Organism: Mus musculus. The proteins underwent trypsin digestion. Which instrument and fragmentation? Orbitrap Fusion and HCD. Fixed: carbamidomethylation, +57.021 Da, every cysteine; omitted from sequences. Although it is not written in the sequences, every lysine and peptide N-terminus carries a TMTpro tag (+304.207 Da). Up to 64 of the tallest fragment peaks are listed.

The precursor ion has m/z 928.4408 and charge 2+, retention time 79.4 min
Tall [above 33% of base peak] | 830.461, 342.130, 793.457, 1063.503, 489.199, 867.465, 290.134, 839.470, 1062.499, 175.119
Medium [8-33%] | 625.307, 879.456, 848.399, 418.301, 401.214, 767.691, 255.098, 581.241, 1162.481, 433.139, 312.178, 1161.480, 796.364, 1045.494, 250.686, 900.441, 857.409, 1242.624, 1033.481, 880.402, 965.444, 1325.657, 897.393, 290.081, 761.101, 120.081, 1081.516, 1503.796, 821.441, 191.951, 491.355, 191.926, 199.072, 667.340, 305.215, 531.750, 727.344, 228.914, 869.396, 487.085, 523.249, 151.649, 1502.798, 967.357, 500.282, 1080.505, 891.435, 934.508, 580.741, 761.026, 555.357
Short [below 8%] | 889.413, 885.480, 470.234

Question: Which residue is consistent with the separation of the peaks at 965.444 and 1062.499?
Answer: Taking the difference yields 97.055, in agreement with proline (P), residue mass 97.053.

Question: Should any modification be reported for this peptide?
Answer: Yes, the following: phosphorylation on S3 and phosphorylation on S9.

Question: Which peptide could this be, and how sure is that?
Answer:
1. LHS(ph)QDPLLS(ph)PER [0.99]

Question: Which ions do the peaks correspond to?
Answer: 175.119 = y1, 305.215 = tag ion, 401.214 = y3, 418.301 = b1, 470.234 = y4-H3PO4, 531.750 = b6++, 555.357 = b2, 793.457 = y7-H3PO4, 867.465 = b5-H3PO4, 879.456 = parent-H3PO4++, 891.435 = y7, 965.444 = b5, 1062.499 = b6

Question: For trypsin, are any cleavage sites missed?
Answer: No site was missed.

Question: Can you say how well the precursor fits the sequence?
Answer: Taking 928.4374 as the calculated m/z, the error equals +3.6 ppm.

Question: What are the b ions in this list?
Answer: b1, b2, b5 and b6.

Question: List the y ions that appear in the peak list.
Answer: y1, y3 and y7.